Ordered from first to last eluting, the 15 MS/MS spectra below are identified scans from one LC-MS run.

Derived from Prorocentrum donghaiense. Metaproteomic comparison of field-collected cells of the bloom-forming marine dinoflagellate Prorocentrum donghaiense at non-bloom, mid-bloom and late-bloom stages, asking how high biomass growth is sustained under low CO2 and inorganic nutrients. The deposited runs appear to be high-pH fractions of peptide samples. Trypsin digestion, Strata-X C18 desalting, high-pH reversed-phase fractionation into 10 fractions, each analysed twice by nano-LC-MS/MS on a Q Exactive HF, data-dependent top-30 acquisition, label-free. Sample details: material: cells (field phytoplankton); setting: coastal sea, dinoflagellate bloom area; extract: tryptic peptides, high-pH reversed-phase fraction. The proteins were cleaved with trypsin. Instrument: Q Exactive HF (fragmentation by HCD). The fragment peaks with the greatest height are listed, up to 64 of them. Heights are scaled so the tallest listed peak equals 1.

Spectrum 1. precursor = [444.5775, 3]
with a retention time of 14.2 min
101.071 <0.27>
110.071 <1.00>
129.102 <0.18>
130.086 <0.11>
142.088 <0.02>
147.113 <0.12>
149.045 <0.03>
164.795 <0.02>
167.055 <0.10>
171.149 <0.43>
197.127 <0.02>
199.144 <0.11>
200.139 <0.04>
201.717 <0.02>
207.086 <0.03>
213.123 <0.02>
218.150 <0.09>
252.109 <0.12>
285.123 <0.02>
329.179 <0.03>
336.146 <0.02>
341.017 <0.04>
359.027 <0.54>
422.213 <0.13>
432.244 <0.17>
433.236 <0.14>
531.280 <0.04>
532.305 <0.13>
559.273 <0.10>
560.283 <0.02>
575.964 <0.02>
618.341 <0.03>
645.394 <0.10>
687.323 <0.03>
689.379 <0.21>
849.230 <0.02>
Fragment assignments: y1 +K at 147.113; y2 +A at 218.150; y4 +SQ at 433.236; y5 +V at 532.305; y6 +I at 645.394; b2 +HN at 252.109; b4 +IG at 422.213; b5 +H at 559.273; b6 +Q at 687.323; y1-H2O at 129.102; y1-NH3 at 130.086; y2-H2O at 200.139; y3-NH3 at 329.179; a5 at 531.280; Q immonium at 101.071; H immonium at 110.071
Potential peptides:
- HNIGHQIVSQAK (prob. 0.99)
Share of listed intensity explained: 58%

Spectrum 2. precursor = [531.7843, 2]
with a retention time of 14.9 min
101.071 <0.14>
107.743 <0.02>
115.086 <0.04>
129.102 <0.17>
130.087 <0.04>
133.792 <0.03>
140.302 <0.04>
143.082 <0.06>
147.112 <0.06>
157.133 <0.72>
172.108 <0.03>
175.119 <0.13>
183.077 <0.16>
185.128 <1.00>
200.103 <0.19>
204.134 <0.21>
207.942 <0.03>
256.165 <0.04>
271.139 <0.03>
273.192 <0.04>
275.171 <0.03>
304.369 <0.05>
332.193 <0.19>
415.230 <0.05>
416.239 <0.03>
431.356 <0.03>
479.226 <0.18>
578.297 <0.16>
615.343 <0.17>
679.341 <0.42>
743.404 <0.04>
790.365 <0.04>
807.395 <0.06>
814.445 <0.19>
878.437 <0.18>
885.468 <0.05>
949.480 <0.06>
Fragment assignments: y1 +K at 147.112; y2 +G at 204.134; y3 +A at 275.171; y4 +G at 332.193; y5 +M[Oxidation] at 479.226; y6 +V at 578.297; y7 +T at 679.341; y8 +Q at 807.395; y9 +A at 878.437; y10 +A at 949.480; b2 +LA at 185.128; b3 +A at 256.165; y1-H2O at 129.102; y1-NH3 at 130.087; y5-CH4SO at 415.230; y7-CH4SO at 615.343; y8-CH4SO at 743.404; y8-NH3 at 790.365; y9-CH4SO at 814.445; a2 at 157.133; int AA-CO at 115.086; int AA at 143.082; int AQ-CO at 172.108; int AQ at 200.103; int AAQ at 271.139; Q immonium at 101.071
Potential peptides:
- LAAQTVM[Oxidation]GAGK (prob. 0.99)
Share of listed intensity explained: 88%

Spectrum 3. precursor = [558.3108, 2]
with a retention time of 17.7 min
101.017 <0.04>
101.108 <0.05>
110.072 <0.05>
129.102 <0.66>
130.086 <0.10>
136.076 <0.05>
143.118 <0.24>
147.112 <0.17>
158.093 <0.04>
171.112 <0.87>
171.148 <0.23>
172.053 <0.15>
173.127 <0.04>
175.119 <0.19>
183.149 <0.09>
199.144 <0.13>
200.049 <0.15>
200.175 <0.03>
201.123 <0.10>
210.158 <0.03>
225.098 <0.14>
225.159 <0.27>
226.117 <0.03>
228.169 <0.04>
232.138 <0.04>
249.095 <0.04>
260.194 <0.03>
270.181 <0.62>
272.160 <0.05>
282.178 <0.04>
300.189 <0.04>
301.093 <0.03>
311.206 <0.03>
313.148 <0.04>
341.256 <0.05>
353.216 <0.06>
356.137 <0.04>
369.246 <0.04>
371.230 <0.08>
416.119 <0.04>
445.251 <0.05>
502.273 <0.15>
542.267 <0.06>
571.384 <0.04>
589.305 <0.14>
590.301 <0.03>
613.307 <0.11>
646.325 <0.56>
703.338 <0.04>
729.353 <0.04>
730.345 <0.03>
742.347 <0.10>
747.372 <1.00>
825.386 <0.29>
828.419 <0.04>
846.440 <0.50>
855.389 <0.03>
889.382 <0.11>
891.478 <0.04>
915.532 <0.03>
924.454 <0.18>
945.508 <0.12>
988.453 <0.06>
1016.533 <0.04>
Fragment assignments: y1 +R at 175.119; y2 +G at 232.138; y5 +GGV at 445.251; y6 +G at 502.273; y7 +S at 589.305; y8 +G at 646.325; y9 +T at 747.372; y10 +V at 846.440; y11 +V at 945.508; b2 +VA at 171.112; b3 +V at 270.181; b4 +V at 369.246; y1-NH3 at 158.093; y9-NH3 at 730.345; a2 at 143.118; a4 at 341.256; int VV-CO at 171.148; int VT-CO at 173.127; int VV at 199.144; int VT at 201.123; int VVT-H2O at 282.178; int VVT at 300.189; int AVVT at 371.230
Potential peptides:
- VAVVTGSGGGVGR (prob. 0.99)
Share of listed intensity explained: 59%

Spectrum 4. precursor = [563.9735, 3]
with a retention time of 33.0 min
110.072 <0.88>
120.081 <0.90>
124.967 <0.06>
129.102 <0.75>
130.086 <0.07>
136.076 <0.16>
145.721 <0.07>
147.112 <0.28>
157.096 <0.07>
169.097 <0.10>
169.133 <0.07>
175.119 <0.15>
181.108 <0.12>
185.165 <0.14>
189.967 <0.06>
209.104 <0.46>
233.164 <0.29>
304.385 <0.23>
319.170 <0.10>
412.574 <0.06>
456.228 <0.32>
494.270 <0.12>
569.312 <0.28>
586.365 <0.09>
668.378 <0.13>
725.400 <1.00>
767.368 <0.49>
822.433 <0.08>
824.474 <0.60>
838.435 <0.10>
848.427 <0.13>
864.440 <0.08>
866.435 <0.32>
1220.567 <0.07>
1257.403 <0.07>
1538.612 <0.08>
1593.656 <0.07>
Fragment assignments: y1 +R at 175.119; y3 +GS at 319.170; y4 +H at 456.228; y5 +L at 569.312; y6 +V at 668.378; y7 +G at 725.400; y8 +V at 824.474; b2 +HA at 209.104; b5 +ATL at 494.270; b8 +TDG at 767.368; b9 +V at 866.435; b9-H2O at 848.427; a2 at 181.108; a9 at 838.435; int GV-CO at 129.102; int GV at 157.096; H immonium at 110.072
Potential peptides:
- HAATLTDGVVGVLHGSR (prob. 0.99)
Share of listed intensity explained: 67%

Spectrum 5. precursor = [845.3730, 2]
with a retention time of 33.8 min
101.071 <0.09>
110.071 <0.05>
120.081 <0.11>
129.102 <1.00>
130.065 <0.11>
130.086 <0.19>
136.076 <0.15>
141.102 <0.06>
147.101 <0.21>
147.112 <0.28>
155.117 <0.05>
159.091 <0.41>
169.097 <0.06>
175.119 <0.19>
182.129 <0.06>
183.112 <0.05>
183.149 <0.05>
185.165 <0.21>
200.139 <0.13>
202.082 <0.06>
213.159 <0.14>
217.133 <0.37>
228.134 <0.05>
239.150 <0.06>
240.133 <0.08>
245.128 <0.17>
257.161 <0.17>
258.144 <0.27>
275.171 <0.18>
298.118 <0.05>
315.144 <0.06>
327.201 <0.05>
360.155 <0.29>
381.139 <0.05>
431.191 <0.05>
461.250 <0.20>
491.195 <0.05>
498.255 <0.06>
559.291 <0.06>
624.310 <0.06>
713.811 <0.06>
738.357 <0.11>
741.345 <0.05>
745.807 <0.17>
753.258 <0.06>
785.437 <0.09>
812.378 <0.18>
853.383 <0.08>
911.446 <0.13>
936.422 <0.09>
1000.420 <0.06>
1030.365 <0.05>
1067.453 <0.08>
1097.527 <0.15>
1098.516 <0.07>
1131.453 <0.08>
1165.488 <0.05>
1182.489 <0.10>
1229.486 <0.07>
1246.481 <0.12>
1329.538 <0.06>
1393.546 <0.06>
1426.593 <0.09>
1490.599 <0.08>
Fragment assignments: y1 +K at 147.112; y2 +Q at 275.171; y3 +W at 461.250; y4 +Y at 624.310; y5 +N at 738.357; y6 +D at 853.383; y7 +M[Oxidation] at 1000.420; y8 +M at 1131.453; y9 +D at 1246.481; y10 +F at 1393.546; y11 +P at 1490.599; y11^2 at 745.807; b2 +KA at 200.139; b5 +PFD at 559.291; b10 at 1229.486; y1-H2O at 129.102; y1-NH3 at 130.086; y2-H2O at 257.161; y2-NH3 at 258.144; y7-CH4SO at 936.422; y8-CH4SO at 1067.453; y9-CH4SO at 1182.489; y11-CH4SO^2 at 713.811; b2-H2O at 182.129; b2-NH3 at 183.112; b10-CH4SO at 1165.488; int PFD at 360.155; int APFD at 431.191; int PFDM at 491.195; int PFDMM[Oxidation]D at 753.258; Q immonium at 101.071; F immonium at 120.081; Y immonium at 136.076; W immonium at 159.091
Potential peptides:
- KAPFDMM[Oxidation]DNYWQK (prob. 0.90)
- KAPFDM[Oxidation]MDNYWQK (prob. 0.10)
The site of the modification is ambiguous.
Share of listed intensity explained: 62%

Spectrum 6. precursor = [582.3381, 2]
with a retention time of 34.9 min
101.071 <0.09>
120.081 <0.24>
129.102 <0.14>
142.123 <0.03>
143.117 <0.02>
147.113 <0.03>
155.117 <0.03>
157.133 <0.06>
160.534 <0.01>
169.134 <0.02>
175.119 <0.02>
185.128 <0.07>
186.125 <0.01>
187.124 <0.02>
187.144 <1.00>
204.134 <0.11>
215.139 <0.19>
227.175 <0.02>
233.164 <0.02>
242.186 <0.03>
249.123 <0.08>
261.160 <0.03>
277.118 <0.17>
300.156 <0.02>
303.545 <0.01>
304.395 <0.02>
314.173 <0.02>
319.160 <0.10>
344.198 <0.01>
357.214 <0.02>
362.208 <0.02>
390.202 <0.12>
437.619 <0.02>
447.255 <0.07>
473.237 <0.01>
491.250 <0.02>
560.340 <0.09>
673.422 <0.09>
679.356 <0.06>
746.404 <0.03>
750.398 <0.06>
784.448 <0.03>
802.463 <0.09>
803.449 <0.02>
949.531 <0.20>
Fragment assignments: y1 +K at 147.113; y2 +G at 204.134; y3 +D at 319.160; y4 +K at 447.255; y5 +I at 560.340; y6 +I at 673.422; y7 +E at 802.463; y8 +F at 949.531; b2 +TI at 215.139; b3 +F at 362.208; b4 +E at 491.250; y1-H2O at 129.102; y2-H2O at 186.125; y7-H2O at 784.448; b3-H2O at 344.198; b4-H2O at 473.237; a2 at 187.144; int II at 227.175; int IF-CO at 233.164; int IK at 242.186; int FE-CO at 249.123; int IF at 261.160; int FE at 277.118; int IKD at 357.214; int IFE at 390.202; F immonium at 120.081
Potential peptides:
- TIFEIIKDGK (prob. 0.99)
Share of listed intensity explained: 82%

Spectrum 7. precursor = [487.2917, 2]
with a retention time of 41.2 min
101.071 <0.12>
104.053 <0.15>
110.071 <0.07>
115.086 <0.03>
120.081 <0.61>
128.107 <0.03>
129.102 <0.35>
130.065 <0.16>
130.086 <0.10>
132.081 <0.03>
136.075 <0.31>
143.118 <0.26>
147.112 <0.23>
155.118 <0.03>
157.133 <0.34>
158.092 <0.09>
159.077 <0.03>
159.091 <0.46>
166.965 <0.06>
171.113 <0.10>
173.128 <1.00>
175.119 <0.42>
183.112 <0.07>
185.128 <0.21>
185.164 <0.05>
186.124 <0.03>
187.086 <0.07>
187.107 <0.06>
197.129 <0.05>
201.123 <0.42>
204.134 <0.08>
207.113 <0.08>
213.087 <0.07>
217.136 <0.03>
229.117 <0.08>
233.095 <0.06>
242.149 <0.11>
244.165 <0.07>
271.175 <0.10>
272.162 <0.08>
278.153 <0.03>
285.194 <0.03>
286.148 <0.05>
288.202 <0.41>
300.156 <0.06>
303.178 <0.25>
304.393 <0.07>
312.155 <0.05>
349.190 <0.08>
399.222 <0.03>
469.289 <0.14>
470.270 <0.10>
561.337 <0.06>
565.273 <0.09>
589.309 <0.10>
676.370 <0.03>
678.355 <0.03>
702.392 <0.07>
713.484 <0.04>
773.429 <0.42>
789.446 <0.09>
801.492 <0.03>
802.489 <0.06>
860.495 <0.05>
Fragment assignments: y1 +K at 147.112; y2 +M at 278.153; y3 +A at 349.190; y5 +IV at 561.337; y6 +D at 676.370; y7 +L at 789.446; y8 +A at 860.495; b2 +LA at 185.128; y1-H2O at 129.102; y1-NH3 at 130.086; a2 at 157.133; M immonium at 104.053
Potential peptides:
- LALDIVAMK (prob. 0.99)
Share of listed intensity explained: 19%

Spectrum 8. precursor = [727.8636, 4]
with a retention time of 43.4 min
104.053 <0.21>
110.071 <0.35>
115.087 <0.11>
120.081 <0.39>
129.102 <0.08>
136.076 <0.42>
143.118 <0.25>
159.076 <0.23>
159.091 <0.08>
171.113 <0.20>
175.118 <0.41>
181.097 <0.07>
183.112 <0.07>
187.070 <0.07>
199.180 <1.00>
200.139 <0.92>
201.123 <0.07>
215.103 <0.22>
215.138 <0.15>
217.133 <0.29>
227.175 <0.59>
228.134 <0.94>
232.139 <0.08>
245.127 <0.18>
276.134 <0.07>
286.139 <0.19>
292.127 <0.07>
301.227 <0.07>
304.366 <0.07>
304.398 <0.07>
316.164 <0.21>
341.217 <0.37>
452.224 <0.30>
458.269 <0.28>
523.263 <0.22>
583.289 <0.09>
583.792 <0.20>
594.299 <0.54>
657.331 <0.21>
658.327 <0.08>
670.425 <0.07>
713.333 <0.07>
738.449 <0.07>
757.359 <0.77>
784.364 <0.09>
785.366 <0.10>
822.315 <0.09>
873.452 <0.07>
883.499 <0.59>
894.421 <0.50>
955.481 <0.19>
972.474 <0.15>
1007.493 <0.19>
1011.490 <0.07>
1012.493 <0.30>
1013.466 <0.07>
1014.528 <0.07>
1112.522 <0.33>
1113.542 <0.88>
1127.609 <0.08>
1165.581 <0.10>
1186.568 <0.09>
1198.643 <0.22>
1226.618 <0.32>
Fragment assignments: y1 +R at 175.118; y2 +G at 232.139; y4 +GY at 452.224; y5 +A at 523.263; y6 +A at 594.299; y7 +Y at 757.359; y8 +H at 894.421; y9 +L at 1007.493; y20^2 at 1013.466; b2 +LL at 227.175; b8 at 883.499; b10 +PF at 1127.609; b11 +A at 1198.643; a2 at 199.180; int AV-CO at 143.118; int AV at 171.113; int VD at 215.103; int PF-CO at 217.133; int PF at 245.127; int AVD at 286.139; int AGY at 292.127; int PFA at 316.164; H immonium at 110.071; F immonium at 120.081; Y immonium at 136.076
Potential peptides:
- LLLDSRANPFAVDSSGNSGLHYAAGYGR (prob. 0.90)
Share of listed intensity explained: 53%

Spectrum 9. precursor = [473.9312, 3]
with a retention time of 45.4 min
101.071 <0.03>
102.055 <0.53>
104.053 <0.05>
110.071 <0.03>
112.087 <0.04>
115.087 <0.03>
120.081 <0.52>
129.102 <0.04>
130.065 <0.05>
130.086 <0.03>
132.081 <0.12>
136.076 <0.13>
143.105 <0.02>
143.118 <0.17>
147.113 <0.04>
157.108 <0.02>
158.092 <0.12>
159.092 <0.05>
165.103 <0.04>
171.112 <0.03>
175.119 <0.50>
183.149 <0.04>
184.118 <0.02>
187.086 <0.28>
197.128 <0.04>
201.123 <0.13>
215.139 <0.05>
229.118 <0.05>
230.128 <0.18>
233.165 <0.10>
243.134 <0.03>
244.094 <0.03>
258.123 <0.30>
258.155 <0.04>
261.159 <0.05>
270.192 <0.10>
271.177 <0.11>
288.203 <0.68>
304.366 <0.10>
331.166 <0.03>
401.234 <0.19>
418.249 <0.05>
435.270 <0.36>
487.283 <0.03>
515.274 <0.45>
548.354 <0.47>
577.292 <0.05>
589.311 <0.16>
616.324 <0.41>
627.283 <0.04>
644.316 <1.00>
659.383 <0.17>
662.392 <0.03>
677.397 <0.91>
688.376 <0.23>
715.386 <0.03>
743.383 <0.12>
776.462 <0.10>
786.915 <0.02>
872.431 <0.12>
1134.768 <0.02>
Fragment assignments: y1 +R at 175.119; y2 +L at 288.203; y3 +F at 435.270; y4 +I at 548.354; y5 +E at 677.397; y6 +V at 776.462; b2 +RL at 270.192; b3 +M at 401.234; b4 +N at 515.274; b5 +E at 644.316; b6 +V at 743.383; b7 +E at 872.431; y1-H2O at 157.108; y1-NH3 at 158.092; y2-NH3 at 271.177; y3-NH3 at 418.249; y5-H2O at 659.383; a4 at 487.283; a5 at 616.324; a6 at 715.386; int EV-CO at 201.123; int EI-CO at 215.139; int EV at 229.118; int IF-CO at 233.165; int EI at 243.134; int NE at 244.094; int IF at 261.159; E immonium at 102.055; M immonium at 104.053; R-NH3 immonium at 112.087; F immonium at 120.081
Potential peptides:
- RLMNEVEIFLR (prob. 0.99)
Share of listed intensity explained: 76%

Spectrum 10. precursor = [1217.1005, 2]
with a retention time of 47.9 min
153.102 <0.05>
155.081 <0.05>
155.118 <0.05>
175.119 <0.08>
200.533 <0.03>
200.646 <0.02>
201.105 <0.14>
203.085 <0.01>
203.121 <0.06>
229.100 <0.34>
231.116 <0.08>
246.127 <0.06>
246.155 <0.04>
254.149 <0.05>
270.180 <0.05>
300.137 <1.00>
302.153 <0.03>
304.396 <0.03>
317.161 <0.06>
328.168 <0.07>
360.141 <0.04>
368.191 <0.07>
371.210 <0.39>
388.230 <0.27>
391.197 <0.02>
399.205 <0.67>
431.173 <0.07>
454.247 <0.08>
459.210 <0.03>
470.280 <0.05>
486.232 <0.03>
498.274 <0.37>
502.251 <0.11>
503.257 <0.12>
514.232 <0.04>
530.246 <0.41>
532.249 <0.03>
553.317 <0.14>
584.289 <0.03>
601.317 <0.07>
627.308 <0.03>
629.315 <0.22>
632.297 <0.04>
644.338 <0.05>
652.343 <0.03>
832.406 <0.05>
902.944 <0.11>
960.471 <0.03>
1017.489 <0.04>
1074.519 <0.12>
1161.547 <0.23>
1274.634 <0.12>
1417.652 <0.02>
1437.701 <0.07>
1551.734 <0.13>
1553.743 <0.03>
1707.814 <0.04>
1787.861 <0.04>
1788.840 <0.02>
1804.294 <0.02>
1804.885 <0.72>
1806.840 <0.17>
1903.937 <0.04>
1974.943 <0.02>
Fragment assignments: y1 +R at 175.119; y2 +A at 246.155; y4 +AA at 388.230; y5 +D at 503.257; y6 +E at 632.297; y8 +SL at 832.406; y9 +Q at 960.471; y10 +G at 1017.489; y11 +G at 1074.519; y12 +S at 1161.547; y13 +L at 1274.634; y14 +Y at 1437.701; y15 +N at 1551.734; y17 +GV at 1707.814; y18 +P at 1804.885; y18^2 at 902.944; y19 +V at 1903.937; b2 +VM at 231.116; b3 +P at 328.168; b4 +M at 459.210; b5 +A at 530.246; b6 +V at 629.315; y5-NH3 at 486.232; y18-NH3 at 1787.861; a2 at 203.121; a5 at 502.251; a6 at 601.317; int PG at 155.081; int MP-CO at 201.105; int MA at 203.085; int MP at 229.100; int VPG at 254.149; int PMA at 300.137; int MAV at 302.153; int MPM at 360.141; int PGVN at 368.191; int NYL at 391.197; int PMAV at 399.205; int PGVNYL at 644.338
Potential peptides:
- VMPMAVPGVNYLSGGQSLEDAAAR (prob. 0.99)
Share of listed intensity explained: 76%

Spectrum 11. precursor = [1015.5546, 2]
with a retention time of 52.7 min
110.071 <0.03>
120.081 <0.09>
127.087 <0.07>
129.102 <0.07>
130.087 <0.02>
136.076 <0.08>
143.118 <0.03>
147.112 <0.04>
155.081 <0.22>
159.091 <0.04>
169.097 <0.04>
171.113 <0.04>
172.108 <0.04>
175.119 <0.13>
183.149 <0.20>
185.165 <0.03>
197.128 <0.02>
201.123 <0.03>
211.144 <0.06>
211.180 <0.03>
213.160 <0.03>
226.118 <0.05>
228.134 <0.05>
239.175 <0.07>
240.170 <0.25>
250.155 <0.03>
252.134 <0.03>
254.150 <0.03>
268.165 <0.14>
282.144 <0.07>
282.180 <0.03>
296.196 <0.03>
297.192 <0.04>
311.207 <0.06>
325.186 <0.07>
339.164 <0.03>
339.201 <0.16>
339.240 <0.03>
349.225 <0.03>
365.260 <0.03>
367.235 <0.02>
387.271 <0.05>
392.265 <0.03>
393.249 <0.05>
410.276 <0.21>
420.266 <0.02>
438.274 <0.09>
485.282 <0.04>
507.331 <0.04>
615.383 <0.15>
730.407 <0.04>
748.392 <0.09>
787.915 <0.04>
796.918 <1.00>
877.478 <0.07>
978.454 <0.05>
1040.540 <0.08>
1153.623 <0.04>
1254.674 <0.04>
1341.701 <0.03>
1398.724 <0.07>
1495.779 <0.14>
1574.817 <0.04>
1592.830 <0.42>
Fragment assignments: y1 +R at 175.119; y3 +LV at 387.271; y5 +VE at 615.383; y6 +D at 730.407; y8 +YF at 1040.540; y10 +TL at 1254.674; y11 +S at 1341.701; y12 +G at 1398.724; y13 +P at 1495.779; y13^2 at 748.392; y14 +P at 1592.830; y14^2 at 796.918; b2 +AV at 171.113; b3 +G at 228.134; b4 +P at 325.186; b5 +I at 438.274; b10 at 877.478; b12 +LY at 1153.623; y14-H2O at 1574.817; y14-H2O^2 at 787.915; a2 at 143.118; a4 at 297.192; a5 at 410.276; int GP-CO at 127.087; int GP at 155.081; int PI-CO at 183.149; int LV-CO at 185.165; int PI at 211.144; int LV at 213.160; int PPG at 252.134; int VGP at 254.150; int GPI at 268.165; int PPGS at 339.164; int VGPI at 367.235; F immonium at 120.081; Y immonium at 136.076
Potential peptides:
- AVGPIPPGSTLYFDVELVR (prob. 0.99)
Share of listed intensity explained: 73%

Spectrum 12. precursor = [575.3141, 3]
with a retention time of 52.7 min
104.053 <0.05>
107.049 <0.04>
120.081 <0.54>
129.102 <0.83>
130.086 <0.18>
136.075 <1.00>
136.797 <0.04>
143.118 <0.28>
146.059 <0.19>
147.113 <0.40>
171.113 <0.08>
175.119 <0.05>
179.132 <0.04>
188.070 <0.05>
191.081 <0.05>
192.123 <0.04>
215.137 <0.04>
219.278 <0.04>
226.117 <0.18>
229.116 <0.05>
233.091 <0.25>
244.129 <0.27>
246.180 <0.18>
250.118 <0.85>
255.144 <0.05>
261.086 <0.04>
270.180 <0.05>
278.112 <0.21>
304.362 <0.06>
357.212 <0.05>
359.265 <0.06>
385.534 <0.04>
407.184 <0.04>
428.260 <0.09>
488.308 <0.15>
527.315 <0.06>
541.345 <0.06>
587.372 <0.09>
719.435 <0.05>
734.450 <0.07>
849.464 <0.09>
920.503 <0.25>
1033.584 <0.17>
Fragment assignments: y1 +K at 147.113; y2 +V at 246.180; y3 +L at 359.265; y4 +E at 488.308; y5 +V at 587.372; y6 +F at 734.450; y7 +D at 849.464; y8 +A at 920.503; y9 +I at 1033.584; b2 +NY at 278.112; y1-H2O at 129.102; y1-NH3 at 130.086; b2-NH3 at 261.086; a2 at 250.118; int VE at 229.116; int VEK at 357.212; F immonium at 120.081; Y immonium at 136.075
Potential peptides:
- NYGVEKIADFVELVK (prob. 0.99)
Share of listed intensity explained: 70%

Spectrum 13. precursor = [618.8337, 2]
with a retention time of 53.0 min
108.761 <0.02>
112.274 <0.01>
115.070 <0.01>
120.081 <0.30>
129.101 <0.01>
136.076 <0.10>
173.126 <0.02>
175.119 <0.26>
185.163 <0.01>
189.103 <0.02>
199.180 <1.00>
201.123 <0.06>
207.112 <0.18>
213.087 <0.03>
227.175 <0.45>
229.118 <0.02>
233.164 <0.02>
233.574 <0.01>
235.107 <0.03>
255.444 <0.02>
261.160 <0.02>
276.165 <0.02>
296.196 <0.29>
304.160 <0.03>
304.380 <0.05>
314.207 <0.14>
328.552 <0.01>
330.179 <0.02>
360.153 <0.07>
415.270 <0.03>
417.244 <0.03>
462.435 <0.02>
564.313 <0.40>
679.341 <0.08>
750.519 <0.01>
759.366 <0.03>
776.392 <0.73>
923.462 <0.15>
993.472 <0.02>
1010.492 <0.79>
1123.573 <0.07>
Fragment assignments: y1 +R at 175.119; y2 +E at 304.160; y3 +L at 417.244; y4 +F at 564.313; y5 +D at 679.341; y6 +P at 776.392; y7 +F at 923.462; y8 +S at 1010.492; y9 +L at 1123.573; b2 +LL at 227.175; b3 +S at 314.207; y6-NH3 at 759.366; y8-NH3 at 993.472; b3-H2O at 296.196; a2 at 199.180; int LS at 201.123; int SF-CO at 207.112; int PD at 213.087; int FL-CO at 233.164; int SF at 235.107; int FL at 261.160; int FPD at 360.153; F immonium at 120.081
Potential peptides:
- LLSFPDFLER (prob. 0.99)
Share of listed intensity explained: 93%

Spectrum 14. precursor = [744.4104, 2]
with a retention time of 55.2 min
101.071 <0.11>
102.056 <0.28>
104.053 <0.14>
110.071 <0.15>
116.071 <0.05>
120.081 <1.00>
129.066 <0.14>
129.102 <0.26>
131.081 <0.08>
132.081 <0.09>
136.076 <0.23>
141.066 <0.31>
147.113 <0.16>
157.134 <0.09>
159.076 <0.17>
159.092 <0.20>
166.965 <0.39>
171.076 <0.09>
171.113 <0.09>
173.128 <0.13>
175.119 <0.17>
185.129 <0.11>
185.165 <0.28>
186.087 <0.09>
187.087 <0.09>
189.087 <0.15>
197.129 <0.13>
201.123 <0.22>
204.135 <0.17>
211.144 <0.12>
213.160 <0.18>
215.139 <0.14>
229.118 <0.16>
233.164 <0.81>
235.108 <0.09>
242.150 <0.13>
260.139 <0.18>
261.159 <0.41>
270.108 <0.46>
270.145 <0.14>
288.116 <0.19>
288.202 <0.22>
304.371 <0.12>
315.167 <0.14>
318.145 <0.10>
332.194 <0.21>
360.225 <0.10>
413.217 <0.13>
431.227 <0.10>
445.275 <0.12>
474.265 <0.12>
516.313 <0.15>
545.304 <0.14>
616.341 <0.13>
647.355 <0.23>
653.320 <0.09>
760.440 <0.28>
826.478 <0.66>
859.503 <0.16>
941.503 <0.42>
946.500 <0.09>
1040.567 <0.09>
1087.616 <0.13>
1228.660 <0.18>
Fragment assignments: y1 +K at 147.113; y2 +G at 204.135; y3 +Q at 332.194; y4 +L at 445.275; y5 +A at 516.313; y6 +M at 647.355; y7 +L at 760.440; y8 +V at 859.503; y10 +DL at 1087.616; b2 +GT at 159.076; b3 +E at 288.116; y1-H2O at 129.102; y3-NH3 at 315.167; b2-H2O at 141.066; b3-H2O at 270.108; a2 at 131.081; Q immonium at 101.071; E immonium at 102.056; M immonium at 104.053
Potential peptides:
- GTEIDLVLMALQGK (prob. 0.99)
Share of listed intensity explained: 29%
Likely also present: LFSTVDPLAANAAAK, charge 2, m/z 744.91; its peaks: b2 at 261.159; y4 at 360.225; y5 at 474.265; y6 at 545.304; y7 at 616.341; y9 at 826.478; y10 at 941.503; y11 at 1040.567

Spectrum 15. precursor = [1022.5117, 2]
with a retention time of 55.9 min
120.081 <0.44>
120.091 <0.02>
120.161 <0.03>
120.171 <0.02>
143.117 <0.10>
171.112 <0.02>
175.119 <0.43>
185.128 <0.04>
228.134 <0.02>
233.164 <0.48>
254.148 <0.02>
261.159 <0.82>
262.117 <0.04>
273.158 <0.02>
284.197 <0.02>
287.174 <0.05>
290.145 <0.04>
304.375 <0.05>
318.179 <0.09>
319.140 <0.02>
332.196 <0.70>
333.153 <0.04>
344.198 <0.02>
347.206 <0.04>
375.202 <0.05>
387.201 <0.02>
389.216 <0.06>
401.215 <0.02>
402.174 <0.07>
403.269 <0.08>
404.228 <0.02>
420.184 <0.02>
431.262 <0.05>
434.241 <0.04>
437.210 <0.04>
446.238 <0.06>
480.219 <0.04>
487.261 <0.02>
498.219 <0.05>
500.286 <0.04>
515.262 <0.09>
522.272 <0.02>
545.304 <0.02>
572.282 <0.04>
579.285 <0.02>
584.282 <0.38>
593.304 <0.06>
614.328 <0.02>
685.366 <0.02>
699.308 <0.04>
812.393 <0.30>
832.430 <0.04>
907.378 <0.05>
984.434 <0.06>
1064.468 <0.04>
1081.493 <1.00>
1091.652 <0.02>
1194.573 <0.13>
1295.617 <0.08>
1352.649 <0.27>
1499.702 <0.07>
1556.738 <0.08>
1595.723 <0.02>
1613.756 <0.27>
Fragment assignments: y1 +R at 175.119; y2 +D at 290.145; y3 +F at 437.210; y4 +F at 584.282; y5 +D at 699.308; y6 +L at 812.393; y8 +GD at 984.434; y9 +P at 1081.493; y10 +L at 1194.573; y11 +T at 1295.617; y12 +G at 1352.649; y13 +F at 1499.702; y14 +G at 1556.738; y15 +G at 1613.756; b2 +FL at 261.159; b3 +A at 332.196; b4 +V at 431.262; b6 +GG at 545.304; y3-NH3 at 420.184; y9-NH3 at 1064.468; b9-H2O at 832.430; a2 at 233.164; a4 at 403.269; int AV-CO at 143.117; int AV at 171.112; int LA at 185.128; int AVG at 228.134; int GGF at 262.117; int LAV at 284.197; int GGFG at 319.140; int PGDLD at 498.219; F immonium at 120.081
Potential peptides:
- FLAVGGFGTLPGDLDFFDR (prob. 0.99)
Share of listed intensity explained: 84%